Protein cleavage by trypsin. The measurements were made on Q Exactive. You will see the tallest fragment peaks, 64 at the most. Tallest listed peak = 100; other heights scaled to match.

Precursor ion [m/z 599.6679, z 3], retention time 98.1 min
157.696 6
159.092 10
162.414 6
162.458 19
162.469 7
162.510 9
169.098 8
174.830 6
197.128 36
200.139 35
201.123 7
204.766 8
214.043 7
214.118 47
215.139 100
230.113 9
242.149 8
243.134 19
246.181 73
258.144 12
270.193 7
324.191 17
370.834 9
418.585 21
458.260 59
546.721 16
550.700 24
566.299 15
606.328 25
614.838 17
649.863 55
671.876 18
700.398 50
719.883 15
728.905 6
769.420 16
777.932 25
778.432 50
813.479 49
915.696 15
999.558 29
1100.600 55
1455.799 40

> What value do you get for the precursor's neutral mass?
1795.982 Da, the result of (m/z minus 1.00728) times 3.

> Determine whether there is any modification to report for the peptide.
None to report.

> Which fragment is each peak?
246.181 [y2 +VK], 458.260 [y4 +PD], 700.398 [y6 +NK], 813.479 [y7 +I], 999.558 [y8 +W], 1100.600 [y9 +T], 614.838 [y10^2 +Q], 1455.799 [y12 +NI], 777.932 [y13^2 +V], 243.134 [b2 +EI], 606.328 [y10-NH3^2], 719.883 [y12-NH3^2], 769.420 [y13-NH3^2], 324.191 [b3-H2O], 215.139 [a2], 214.118 [VN internal], 230.113 [QT internal], 242.149 [IQ internal], 159.092 [W immonium]

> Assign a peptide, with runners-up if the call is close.
* EIVNIQTWINKPDVK [99%]

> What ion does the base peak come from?
The peak at m/z 215.139 is a2: the first 2 residues (EI), charge 1+, minus CO.

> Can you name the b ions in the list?
b2.